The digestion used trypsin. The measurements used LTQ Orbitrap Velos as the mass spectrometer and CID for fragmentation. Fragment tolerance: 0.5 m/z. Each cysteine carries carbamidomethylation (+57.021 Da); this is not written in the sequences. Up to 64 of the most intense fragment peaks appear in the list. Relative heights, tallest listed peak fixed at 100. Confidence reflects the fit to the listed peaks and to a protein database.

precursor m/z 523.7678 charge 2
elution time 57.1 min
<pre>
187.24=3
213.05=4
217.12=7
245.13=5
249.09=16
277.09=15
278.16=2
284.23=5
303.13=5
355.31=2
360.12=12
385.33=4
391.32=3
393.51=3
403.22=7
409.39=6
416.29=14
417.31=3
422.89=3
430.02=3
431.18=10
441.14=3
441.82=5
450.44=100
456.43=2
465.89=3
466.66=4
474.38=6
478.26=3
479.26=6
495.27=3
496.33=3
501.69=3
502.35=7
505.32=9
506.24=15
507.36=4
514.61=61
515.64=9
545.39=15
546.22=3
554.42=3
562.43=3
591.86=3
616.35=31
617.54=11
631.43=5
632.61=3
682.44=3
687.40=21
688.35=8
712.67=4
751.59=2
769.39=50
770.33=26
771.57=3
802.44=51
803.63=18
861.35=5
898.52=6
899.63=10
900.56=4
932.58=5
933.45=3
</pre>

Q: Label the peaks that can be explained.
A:
303.13 y2
416.29 y3
545.39 y4
616.35 y5
687.40 y6
802.44 y7
899.63 y8
450.44 y8^2
245.13 b2
360.12 b3
431.18 b4
502.35 b5
631.43 b6
217.12 a2
403.22 a4
514.61 p-H2O^2
417.31 y3 iso1
546.22 y4 iso1
617.54 y5 iso1
632.61 b6 iso1
688.35 y6 iso1
803.63 y7 iso1
900.56 y8 iso1

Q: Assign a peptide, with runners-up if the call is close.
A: {"FPDAAELQR": 0.99}

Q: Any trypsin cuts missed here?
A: No missed cleavages.

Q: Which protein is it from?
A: Conserved domain protein (MXAN_6050, Q1CZI8), residues 104 to 112.

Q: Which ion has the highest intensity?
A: You are looking at y8^2 at m/z 450.44, which corresponds to the last 8 residues (PDAAELQR), charge 2+.